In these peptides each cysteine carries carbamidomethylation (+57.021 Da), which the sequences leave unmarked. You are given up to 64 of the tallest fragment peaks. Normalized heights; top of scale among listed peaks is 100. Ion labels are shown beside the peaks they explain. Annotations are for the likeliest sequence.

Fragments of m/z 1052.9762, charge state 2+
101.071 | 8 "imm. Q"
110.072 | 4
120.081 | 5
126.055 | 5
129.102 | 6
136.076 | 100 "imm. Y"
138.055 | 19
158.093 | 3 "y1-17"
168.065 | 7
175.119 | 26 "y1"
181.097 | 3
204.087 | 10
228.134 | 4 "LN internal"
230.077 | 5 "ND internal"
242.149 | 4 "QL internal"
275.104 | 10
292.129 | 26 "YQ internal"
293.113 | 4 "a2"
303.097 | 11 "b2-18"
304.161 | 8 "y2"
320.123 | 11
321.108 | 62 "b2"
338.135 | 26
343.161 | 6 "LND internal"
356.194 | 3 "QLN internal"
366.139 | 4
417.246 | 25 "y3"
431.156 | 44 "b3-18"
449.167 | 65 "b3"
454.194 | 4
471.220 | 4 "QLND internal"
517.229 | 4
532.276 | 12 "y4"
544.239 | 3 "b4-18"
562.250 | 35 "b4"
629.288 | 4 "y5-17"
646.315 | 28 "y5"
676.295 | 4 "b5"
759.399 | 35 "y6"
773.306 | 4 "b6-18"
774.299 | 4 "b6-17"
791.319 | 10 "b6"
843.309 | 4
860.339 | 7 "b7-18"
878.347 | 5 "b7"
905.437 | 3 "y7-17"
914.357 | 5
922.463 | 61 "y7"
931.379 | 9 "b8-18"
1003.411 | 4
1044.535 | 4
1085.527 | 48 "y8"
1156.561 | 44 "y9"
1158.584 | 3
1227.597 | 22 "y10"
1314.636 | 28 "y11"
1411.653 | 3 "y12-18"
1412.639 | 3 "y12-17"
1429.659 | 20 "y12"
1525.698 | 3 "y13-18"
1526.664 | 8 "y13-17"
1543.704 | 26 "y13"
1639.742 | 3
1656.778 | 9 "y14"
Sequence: [+27.9949]-EYQLNDSAAYYLNDLER (90%)
Bonds covered: 15 of 16
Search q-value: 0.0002
Source protein: Guanine nucleotide-binding protein G(i) subunit alpha-2 (Gnai2, P08752)
Position in protein: 146-162
Species: Mus musculus
Observed mass: 2103.938 Da

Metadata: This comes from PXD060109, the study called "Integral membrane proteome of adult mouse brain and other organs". Origin (species): Mus musculus. The enzyme used for digestion was trypsin.